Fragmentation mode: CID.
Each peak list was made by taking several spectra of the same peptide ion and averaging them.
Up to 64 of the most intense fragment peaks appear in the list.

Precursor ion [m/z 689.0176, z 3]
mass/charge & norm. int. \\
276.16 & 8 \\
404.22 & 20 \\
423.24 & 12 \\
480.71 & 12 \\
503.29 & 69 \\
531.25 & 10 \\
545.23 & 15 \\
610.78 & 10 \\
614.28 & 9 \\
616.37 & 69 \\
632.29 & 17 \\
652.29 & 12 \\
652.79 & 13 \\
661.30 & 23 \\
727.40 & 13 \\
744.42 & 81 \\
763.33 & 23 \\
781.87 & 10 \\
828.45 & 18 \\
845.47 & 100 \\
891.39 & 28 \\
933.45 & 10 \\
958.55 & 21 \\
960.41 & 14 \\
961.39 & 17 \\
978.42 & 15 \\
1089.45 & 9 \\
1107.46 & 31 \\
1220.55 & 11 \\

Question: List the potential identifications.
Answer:
  FPTNATMQSEITQLVQTR - 0.98

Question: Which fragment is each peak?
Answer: y(2) = 276.16, y(3) = 404.22, y(7) 2+ = 423.24, y(4) = 503.29, b(5) = 531.25, b(6)-H2O = 614.28, y(5) = 616.37, b(6) = 632.29, y(6)-NH3 = 727.40, y(6) = 744.42, b(7) = 763.33, y(7)-NH3 = 828.45, y(7) = 845.47, b(8) = 891.39, y(8) = 958.55, b(9)-H2O = 960.41, b(9)-NH3 = 961.39, b(9) = 978.42, b(10)-H2O = 1089.45, b(10) = 1107.46, b(11) = 1220.55

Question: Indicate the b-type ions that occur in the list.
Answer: b5, b6, b7, b8, b9, b10 and b11.